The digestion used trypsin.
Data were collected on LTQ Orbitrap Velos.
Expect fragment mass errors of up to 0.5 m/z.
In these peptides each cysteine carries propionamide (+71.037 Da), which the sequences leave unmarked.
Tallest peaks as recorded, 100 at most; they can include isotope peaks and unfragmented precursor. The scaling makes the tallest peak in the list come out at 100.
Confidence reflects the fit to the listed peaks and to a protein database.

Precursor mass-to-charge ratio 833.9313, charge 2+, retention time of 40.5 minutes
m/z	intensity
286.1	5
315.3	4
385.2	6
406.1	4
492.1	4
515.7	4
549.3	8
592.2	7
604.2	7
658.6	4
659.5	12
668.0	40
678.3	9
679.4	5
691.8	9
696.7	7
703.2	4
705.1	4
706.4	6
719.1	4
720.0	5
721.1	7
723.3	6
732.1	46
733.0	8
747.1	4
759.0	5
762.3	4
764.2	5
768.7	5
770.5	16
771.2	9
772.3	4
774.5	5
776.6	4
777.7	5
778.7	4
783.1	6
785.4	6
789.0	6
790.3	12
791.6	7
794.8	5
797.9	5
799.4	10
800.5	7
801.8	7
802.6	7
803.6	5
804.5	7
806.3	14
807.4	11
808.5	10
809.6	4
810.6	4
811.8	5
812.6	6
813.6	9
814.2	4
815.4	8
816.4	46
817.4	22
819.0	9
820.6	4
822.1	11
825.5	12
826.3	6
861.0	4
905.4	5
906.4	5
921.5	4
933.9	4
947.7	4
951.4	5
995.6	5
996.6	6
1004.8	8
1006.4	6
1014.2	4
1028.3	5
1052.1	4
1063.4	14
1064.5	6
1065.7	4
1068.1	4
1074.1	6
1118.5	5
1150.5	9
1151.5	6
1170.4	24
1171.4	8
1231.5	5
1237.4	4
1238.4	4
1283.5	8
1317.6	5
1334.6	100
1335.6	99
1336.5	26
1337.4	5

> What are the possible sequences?
GFKPSSGTVQELNFR [99%]

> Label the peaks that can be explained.
549.3 → y4
678.3 → y5 +E
806.3 → y6 +Q
905.4 → y7 +V
1006.4 → y8 +T
1063.4 → y9 +G
1150.5 → y10 +S
1334.6 → y12 +PS
668.0 → y12++
732.1 → y13++ +K
604.2 → b6
762.3 → b8 +GT
1118.5 → b11 +VQE
1231.5 → b12 +L
679.4 → y5 iso1
1064.5 → y9 iso1
1151.5 → y10 iso1
1335.6 → y12 iso1

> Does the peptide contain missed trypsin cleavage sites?
The peptide contains none.

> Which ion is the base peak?
The peak at m/z 1334.6 belongs to y12, i.e. the last 12 residues (PSSGTVQELNFR), charge 1+.